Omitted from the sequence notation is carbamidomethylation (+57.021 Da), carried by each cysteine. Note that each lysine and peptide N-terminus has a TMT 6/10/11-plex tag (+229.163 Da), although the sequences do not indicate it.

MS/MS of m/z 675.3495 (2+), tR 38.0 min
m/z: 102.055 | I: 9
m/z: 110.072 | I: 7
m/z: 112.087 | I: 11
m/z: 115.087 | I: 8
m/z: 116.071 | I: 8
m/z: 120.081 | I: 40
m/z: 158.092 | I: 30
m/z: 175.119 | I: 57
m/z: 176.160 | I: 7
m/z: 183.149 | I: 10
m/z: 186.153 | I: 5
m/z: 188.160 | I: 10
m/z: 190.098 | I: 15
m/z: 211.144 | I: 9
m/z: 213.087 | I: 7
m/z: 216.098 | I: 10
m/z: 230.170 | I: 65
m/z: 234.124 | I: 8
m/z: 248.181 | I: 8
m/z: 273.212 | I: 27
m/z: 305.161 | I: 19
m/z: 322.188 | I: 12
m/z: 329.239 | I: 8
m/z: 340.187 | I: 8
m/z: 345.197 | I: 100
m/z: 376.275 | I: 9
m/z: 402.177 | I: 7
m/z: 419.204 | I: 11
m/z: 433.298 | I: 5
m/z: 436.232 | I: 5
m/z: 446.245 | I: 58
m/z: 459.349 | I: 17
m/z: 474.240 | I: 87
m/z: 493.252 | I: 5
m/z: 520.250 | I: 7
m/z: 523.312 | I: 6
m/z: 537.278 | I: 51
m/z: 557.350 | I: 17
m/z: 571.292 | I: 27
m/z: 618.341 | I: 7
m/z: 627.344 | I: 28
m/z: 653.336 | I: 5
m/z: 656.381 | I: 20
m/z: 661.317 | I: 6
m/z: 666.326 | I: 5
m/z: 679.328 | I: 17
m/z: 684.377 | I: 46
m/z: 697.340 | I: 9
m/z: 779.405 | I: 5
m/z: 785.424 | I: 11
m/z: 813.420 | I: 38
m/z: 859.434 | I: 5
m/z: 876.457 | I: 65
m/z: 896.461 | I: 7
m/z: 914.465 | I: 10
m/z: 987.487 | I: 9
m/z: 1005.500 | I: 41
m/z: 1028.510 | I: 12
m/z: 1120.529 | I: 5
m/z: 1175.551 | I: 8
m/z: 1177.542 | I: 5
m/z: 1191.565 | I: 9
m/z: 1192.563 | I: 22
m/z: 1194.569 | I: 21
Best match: DEPLETNFR
Est. probability: 0.99
Formula: C56[13C]4H93N14[15N]O20
Precursor mass error: +1.4 ppm
Intensity explained: 74%
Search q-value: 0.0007
Protein match: LIM and calponin homology domains 1 (Limch1, A0A571BG24)
Position in protein: 521-529
Species: Mus musculus
Ions assigned:
m/z: 102.055 | I: 9 <imm. E>
m/z: 110.072 | I: 7 <unassigned>
m/z: 112.087 | I: 11 <imm. R-17>
m/z: 115.087 | I: 8 <unassigned>
m/z: 116.071 | I: 8 <unassigned>
m/z: 120.081 | I: 40 <imm. F>
m/z: 158.092 | I: 30 <y1-17>
m/z: 175.119 | I: 57 <y1>
m/z: 176.160 | I: 7 <unassigned>
m/z: 183.149 | I: 10 <int. PL-28>
m/z: 186.153 | I: 5 <unassigned>
m/z: 188.160 | I: 10 <unassigned>
m/z: 190.098 | I: 15 <unassigned>
m/z: 211.144 | I: 9 <int. PL>
m/z: 213.087 | I: 7 <unassigned>
m/z: 216.098 | I: 10 <int. TN>
m/z: 230.170 | I: 65 <tag ion>
m/z: 234.124 | I: 8 <unassigned>
m/z: 248.181 | I: 8 <unassigned>
m/z: 273.212 | I: 27 <unassigned>
m/z: 305.161 | I: 19 <y2-17>
m/z: 322.188 | I: 12 <y2>
m/z: 329.239 | I: 8 <unassigned>
m/z: 340.187 | I: 8 <int. EPL>
m/z: 345.197 | I: 100 <b1>
m/z: 376.275 | I: 9 <unassigned>
m/z: 402.177 | I: 7 <unassigned>
m/z: 419.204 | I: 11 <y3-17>
m/z: 433.298 | I: 5 <unassigned>
m/z: 436.232 | I: 5 <y3>
m/z: 446.245 | I: 58 <a2>
m/z: 459.349 | I: 17 <unassigned>
m/z: 474.240 | I: 87 <b2>
m/z: 493.252 | I: 5 <unassigned>
m/z: 520.250 | I: 7 <y4-17>
m/z: 523.312 | I: 6 <unassigned>
m/z: 537.278 | I: 51 <y4>
m/z: 557.350 | I: 17 <unassigned>
m/z: 571.292 | I: 27 <b3>
m/z: 618.341 | I: 7 <unassigned>
m/z: 627.344 | I: 28 <unassigned>
m/z: 653.336 | I: 5 <unassigned>
m/z: 656.381 | I: 20 <a4>
m/z: 661.317 | I: 6 <unassigned>
m/z: 666.326 | I: 5 <y5>
m/z: 679.328 | I: 17 <unassigned>
m/z: 684.377 | I: 46 <b4>
m/z: 697.340 | I: 9 <unassigned>
m/z: 779.405 | I: 5 <y6>
m/z: 785.424 | I: 11 <a5>
m/z: 813.420 | I: 38 <b5>
m/z: 859.434 | I: 5 <y7-17>
m/z: 876.457 | I: 65 <y7>
m/z: 896.461 | I: 7 <b6-18>
m/z: 914.465 | I: 10 <b6>
m/z: 987.487 | I: 9 <y8-18>
m/z: 1005.500 | I: 41 <y8>
m/z: 1028.510 | I: 12 <b7>
m/z: 1120.529 | I: 5 <unassigned>
m/z: 1175.551 | I: 8 <unassigned>
m/z: 1177.542 | I: 5 <unassigned>
m/z: 1191.565 | I: 9 <unassigned>
m/z: 1192.563 | I: 22 <unassigned>
m/z: 1194.569 | I: 21 <unassigned>

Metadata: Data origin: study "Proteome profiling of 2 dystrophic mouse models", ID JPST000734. This sample is of Mus musculus origin. Conditions of this sample: strain: C57BL/6 background; material: tibialis anterior muscle; health: mixed: healthy and Duchenne muscular dystrophy models; time: 16 weeks of age; multiplexed genotypes: wild type, mdx, mdx52 (3 mice each); fraction: IEF fraction 21. Cleavage enzyme: trypsin. The instrument was Q Exactive, and the fragmentation method was HCD.